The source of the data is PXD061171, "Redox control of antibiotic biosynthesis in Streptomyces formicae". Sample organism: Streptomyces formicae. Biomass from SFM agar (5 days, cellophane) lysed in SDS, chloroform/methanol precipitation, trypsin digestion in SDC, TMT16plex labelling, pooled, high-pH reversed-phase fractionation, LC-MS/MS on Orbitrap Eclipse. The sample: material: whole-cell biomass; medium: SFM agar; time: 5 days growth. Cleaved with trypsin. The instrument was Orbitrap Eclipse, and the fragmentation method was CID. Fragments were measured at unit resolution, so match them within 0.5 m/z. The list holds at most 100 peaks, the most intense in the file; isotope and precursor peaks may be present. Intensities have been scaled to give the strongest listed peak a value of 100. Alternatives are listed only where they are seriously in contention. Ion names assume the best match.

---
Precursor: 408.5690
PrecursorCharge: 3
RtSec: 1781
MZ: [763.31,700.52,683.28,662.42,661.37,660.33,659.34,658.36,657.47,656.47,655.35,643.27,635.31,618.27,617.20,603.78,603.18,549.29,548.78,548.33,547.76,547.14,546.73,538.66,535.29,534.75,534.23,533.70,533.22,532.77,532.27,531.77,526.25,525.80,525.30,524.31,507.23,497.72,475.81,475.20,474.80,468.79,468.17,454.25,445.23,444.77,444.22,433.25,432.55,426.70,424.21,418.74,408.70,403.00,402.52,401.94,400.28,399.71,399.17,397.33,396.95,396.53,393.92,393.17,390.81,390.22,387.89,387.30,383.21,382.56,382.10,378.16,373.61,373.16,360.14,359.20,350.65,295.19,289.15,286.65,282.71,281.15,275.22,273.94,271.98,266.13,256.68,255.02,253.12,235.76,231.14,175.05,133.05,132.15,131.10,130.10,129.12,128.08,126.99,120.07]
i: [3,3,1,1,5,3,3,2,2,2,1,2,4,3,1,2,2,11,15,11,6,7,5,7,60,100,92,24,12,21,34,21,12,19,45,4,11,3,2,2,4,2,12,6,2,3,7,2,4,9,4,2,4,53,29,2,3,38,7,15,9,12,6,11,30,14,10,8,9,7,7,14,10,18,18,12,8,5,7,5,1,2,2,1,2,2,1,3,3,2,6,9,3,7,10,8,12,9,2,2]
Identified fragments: 403.00 (prec-H2O+++) | 525.30 (b6++) | 360.14 (y3) | 468.17 (b5++) | 359.20 (b3++) | 507.23 (y4) | 175.05 (y1) | 289.15 (y2) | 635.31 (y5) | 763.31 (y6) | 120.07 (Imm-F)
Candidates:
- [TMTpro]-RQQFANR (confidence 99%)
Modifications: a TMTpro tag on the N-terminus
Chemical formula: C46[13C]7H87N17[15N]2O14
Error: -0.3 ppm
Share of listed intensity explained: 16%
Bonds covered: 6 of 6
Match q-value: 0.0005
Residues whose order the peaks leave open: none